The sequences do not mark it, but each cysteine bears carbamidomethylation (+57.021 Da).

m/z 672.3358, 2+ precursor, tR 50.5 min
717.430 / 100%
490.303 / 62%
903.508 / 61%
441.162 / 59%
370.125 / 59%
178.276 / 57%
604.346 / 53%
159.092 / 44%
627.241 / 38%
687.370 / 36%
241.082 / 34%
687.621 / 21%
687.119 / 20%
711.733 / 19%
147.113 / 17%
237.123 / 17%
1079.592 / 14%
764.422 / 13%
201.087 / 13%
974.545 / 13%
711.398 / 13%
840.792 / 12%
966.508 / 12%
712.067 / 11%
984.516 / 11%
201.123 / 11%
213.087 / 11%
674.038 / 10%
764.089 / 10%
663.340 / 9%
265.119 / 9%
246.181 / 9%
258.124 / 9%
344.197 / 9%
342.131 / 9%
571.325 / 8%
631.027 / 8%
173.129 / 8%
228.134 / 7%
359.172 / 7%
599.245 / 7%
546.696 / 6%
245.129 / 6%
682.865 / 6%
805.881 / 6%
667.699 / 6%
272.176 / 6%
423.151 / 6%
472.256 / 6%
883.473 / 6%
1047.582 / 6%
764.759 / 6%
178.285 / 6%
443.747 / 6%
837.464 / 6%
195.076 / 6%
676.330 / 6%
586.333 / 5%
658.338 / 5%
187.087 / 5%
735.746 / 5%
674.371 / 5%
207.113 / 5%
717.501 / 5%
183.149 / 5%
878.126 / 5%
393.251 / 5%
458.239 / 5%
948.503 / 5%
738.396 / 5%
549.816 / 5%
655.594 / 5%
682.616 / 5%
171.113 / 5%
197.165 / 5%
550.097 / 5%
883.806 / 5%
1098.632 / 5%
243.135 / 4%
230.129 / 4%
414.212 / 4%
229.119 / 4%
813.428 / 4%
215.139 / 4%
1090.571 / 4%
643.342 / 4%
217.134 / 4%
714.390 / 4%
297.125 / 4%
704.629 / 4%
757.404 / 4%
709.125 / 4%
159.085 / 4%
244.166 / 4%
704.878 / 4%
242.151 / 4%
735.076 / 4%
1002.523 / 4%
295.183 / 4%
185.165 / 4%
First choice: [Gln->pyro-Glu]-QEEAWINPFVK
Probability: 0.99
Error: +1.0 ppm | Intensity explained: 54% | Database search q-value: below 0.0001 | Organism: Homo sapiens
Fragment ions: y6+ (717.43), y4+ (490.30), y7+ (903.51), b4+ (441.16), b3+ (370.13), y5+ (604.35), Imm-W (159.09), b5+ (627.24), b2+ (241.08), y1+ (147.11), int(EA) (201.09), y8+ (974.55), a2+ (213.09), y2+ (246.18), int(AW) (258.12), int(PFV) (344.20), a3+ (342.13), int(IN) (228.13), int(NPF) (359.17), a5+ (599.25), int(PF) (245.13), b4-H2O+ (423.15), int(INPF) (472.26), y7-NH3++ (443.75), y3+ (393.25), int(NPFV) (458.24), int(AW-CO) (230.13), int(WIN) (414.21), int(PF-CO) (217.13)

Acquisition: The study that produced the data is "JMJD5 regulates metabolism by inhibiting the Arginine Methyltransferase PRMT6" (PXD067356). The study covers Homo sapiens and Mus musculus. Conditions of this sample: genotype: JMJD5 wild type. Cleavage enzyme: trypsin. Precursors were fragmented using HCD; instrument: Orbitrap Fusion Lumos.